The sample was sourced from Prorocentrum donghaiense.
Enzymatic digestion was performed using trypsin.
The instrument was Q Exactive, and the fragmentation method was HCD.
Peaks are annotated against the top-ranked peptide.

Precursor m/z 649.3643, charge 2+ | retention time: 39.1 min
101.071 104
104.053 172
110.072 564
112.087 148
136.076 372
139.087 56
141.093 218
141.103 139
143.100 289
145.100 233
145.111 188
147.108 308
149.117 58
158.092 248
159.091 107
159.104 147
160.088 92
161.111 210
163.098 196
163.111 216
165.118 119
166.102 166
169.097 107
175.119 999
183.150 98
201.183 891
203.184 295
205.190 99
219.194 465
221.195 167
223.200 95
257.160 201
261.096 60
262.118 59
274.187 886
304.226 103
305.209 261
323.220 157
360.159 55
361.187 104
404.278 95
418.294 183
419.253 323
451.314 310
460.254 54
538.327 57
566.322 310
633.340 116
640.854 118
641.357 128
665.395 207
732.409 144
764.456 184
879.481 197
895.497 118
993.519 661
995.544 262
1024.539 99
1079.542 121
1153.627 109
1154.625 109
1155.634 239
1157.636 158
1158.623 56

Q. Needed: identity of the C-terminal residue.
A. R = arginine.

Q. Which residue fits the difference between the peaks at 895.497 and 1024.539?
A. The peaks are 129.042 apart, matching glutamate (E) with residue mass 129.043.

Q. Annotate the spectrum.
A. 175.119 [y1], 274.187 [y2], 633.340 [y5], 732.409 [y6], 879.481 [y7], 419.253 [b1], 566.322 [b2], 665.395 [b3], 764.456 [b4], 895.497 [b5], 1024.539 [b6], 158.092 [y1-NH3], 257.160 [y2-NH3], 538.327 [a2], 640.854 [precursor-NH3++], 360.159 [VME internal], 104.053 [immonium M], 112.087 [immonium R-NH3], 641.357 [precursor-NH3++ M+1]

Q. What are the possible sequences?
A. [+304.2054]-NFVVMEVR
Match confidence: firm, 99%
Close rivals: -